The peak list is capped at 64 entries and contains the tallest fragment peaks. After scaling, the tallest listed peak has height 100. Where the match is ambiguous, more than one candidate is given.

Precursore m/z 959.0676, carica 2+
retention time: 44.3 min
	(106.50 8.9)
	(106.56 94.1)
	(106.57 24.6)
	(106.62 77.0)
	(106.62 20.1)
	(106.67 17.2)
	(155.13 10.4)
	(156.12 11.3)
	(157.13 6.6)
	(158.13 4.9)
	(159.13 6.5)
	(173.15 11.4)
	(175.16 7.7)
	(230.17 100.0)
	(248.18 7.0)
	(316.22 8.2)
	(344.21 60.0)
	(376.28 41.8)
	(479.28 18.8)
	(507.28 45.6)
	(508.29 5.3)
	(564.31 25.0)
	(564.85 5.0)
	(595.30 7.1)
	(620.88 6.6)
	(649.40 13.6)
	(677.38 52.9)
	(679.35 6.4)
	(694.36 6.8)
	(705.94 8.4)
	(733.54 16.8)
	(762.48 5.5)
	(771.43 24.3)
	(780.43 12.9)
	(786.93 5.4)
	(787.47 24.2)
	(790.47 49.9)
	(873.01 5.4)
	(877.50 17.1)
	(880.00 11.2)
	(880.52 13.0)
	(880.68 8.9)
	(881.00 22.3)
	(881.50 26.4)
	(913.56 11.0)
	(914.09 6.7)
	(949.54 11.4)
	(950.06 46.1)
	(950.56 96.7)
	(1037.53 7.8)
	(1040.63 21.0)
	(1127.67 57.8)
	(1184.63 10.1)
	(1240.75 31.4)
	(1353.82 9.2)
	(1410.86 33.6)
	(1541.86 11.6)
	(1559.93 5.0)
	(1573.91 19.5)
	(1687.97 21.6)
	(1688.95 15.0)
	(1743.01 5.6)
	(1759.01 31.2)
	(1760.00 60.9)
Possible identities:
1. (+229.16)-NYGLLSC(+57.02)FK(+229.16)K(+229.16)	secure, 99%
Modifications: a TMT 6/10/11-plex tag on the N-terminus, carbamidomethylation on C7, a TMT 6/10/11-plex tag on K9 and a TMT 6/10/11-plex tag on K10; Monoisotopic mass: 1916.1162 Da; Organism: Rattus norvegicus; Order not shown by the fragments: none
Fragment matches:
230.17 → tag ion
316.22 → a1
344.21 → b1
376.28 → y1
479.28 → a2
507.28 → b2
620.88 → y6²⁺
677.38 → b4
705.94 → y8²⁺
733.54 → y2
771.43 → b9²⁺
787.47 → y9²⁺
790.47 → b5
877.50 → b6
950.06 → parent-H2O²⁺
950.56 → parent-NH3²⁺
1037.53 → b7
1040.63 → y4
1127.67 → y5
1240.75 → y6
1353.82 → y7
1410.86 → y8
1541.86 → b9
1573.91 → y9

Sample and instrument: Sample species: Rattus norvegicus. Experimental condition: material: adenohypophysis; multiplexed conditions: negative control and GnRH (gonadorelin) treated. Digest: trypsin. Instrument: Q Exactive HF, HCD.